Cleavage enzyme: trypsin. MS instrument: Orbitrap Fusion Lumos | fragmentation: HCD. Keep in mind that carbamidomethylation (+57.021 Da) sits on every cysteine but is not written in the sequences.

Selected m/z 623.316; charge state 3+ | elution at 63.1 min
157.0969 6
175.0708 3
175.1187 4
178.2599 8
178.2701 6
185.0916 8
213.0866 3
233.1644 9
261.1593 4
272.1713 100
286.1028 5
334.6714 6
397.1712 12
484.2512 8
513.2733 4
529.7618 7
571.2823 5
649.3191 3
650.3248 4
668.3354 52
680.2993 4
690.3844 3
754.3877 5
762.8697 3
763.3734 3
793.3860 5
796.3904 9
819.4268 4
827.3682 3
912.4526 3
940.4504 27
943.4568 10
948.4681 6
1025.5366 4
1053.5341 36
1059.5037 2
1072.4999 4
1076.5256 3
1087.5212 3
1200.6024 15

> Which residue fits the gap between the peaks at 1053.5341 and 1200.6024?
Measured gap 147.0683 versus residue mass 147.0684: a match to phenylalanine (F).

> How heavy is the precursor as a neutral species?
Subtract 1.00728 from the m/z and multiply the result by 3: 1866.926 Da.

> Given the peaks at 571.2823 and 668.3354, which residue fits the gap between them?
Taking the difference yields 97.0531, in agreement with proline (P), residue mass 97.0528.

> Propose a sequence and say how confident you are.
FLLDHQGELFPSPDPR [firm]

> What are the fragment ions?
175.1187 is y1, 272.1713 is y2, 484.2512 is y4, 571.2823 is y5, 668.3354 is y6, 334.6714 is y6(2+), 261.1593 is b2, 754.3877 is b6, 940.4504 is b8, 1053.5341 is b9, 1200.6024 is b10, 650.3248 is y6-H2O, 233.1644 is a2, 912.4526 is a8, 1025.5366 is a9, 157.0969 is internal PS-CO, 185.0916 is internal PS, 213.0866 is internal PD, 397.1712 is internal PSPD

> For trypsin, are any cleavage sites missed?
None.

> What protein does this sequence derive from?
Rho GTPase activating protein 1 (ARHGAP1, A0A096MXU4, Papio anubis), residues 422 to 437.

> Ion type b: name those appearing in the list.
b2, b6, b8, b9 and b10.